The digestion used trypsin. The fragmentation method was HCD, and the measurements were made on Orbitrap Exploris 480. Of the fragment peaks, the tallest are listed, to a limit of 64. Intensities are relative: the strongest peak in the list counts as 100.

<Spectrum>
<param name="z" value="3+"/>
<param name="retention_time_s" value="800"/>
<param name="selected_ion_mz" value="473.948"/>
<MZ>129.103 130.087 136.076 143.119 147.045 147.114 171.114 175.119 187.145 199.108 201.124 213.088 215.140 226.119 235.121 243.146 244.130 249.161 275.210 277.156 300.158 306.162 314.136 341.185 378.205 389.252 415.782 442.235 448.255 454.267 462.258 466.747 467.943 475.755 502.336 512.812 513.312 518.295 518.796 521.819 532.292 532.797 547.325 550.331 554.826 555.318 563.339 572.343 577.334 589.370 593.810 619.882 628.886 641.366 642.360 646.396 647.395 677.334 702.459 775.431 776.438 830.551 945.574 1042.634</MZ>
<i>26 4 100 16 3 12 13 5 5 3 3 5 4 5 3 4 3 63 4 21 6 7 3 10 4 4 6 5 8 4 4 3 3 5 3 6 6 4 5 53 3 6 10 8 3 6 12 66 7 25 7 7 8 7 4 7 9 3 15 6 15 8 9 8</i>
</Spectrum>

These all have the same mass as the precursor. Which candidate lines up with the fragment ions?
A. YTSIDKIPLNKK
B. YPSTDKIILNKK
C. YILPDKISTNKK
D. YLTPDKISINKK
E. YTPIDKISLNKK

D

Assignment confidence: firm, 99%
Assignments: 147.114 y1, 275.210 y2, 389.252 y3, 502.336 y4, 589.370 y5, 702.459 y6, 830.551 y7, 415.782 y7++, 945.574 y8, 1042.634 y9, 521.819 y9++, 572.343 y10++, 628.886 y11++, 277.156 b2, 378.205 b3, 129.103 y1-H2O, 130.087 y1-NH3, 512.812 y9-H2O++, 513.312 y9-NH3++, 563.339 y10-H2O++, 619.882 y11-H2O++, 249.161 a2, 467.943 prec-H2O+++, 187.145 internal LT-CO, 199.108 internal TP, 201.124 internal IS, 213.088 internal PD, 215.140 internal LT, 243.146 internal NK, 244.130 internal DK, 314.136 internal TPD, 341.185 internal PDK, 442.235 internal TPDK, 454.267 internal PDKI, 136.076 Imm-Y
Likely co-fragmented peptide: GIEVVTATR [z=2] - 171.114 b2, 175.119 y1, 300.158 b3, 448.255 y4, 547.325 y5, 646.396 y6, 775.431 y7